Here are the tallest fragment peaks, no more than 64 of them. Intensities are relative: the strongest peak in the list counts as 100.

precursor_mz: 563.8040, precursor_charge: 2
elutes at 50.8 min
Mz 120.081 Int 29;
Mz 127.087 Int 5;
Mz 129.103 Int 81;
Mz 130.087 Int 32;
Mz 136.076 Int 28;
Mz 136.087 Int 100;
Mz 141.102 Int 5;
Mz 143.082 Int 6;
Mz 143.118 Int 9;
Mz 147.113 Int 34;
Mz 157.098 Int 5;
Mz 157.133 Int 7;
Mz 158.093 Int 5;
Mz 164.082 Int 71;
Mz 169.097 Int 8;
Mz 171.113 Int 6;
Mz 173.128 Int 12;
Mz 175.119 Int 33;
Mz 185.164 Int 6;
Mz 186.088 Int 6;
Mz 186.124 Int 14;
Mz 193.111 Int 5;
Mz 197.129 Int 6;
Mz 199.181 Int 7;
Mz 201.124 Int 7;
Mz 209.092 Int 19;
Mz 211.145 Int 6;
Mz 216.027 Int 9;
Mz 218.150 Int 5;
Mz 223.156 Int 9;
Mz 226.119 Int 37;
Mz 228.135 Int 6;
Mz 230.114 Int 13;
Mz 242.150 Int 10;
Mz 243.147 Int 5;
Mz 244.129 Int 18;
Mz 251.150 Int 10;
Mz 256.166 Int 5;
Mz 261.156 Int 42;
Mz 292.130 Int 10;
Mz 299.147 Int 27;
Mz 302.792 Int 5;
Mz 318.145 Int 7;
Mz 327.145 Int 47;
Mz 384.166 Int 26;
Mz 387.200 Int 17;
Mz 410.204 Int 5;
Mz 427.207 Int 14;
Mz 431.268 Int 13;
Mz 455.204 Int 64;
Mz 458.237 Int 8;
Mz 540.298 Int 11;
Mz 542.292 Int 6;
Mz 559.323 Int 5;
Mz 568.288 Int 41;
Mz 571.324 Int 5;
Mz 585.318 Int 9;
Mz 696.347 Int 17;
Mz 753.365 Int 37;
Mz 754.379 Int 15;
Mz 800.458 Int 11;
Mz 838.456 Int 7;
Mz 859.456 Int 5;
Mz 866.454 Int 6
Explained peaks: {"y1 +K": 147.113, "y2 +N": 261.156, "y5 +QGL": 559.323, "y8 +GAL": 800.458, "b1 +[Delta:H(2)C(2)]-H": 164.082, "b2 +Y": 327.145, "b3 +G": 384.166, "b4 +A": 455.204, "b5 +L": 568.288, "b6 +Q": 696.347, "b7 +G": 753.365, "b8 +L": 866.454, "y1-H2O": 129.103, "y1-NH3": 130.087, "y2-H2O": 243.147, "y2-NH3": 244.129, "y5-NH3": 542.292, "a1": 136.087, "a2": 299.147, "a4": 427.207, "a8": 838.456, "int(GL-CO)": 143.118, "int(QG-CO)": 158.093, "int(GL)": 171.113, "int(QG)": 186.088, "int(LN)": 228.135, "int(LQ)": 242.150, "int(YGA)": 292.130, "imm Y": 136.076}
Proposed peptides:
- [Delta:H(2)C(2)]-HYGALQGLNK (confidence 90%)
PTMs: an acetaldehyde adduct on the N-terminus
Theoretical neutral mass: 1125.5931 Da
Precursor mass error: +0.3 ppm
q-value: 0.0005
Source protein: 2,3-bisphosphoglycerate-dependent phosphoglycerate mutase (gpmA, B4EST0)
Protein positions: 91-100
Precursor neutral mass: 1125.593 Da

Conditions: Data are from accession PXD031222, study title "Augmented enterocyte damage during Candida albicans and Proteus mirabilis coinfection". Species listed for the study: Candida albicans and Proteus mirabilis HI4320. The digest was prepared with trypsin. Recorded on Q Exactive HF.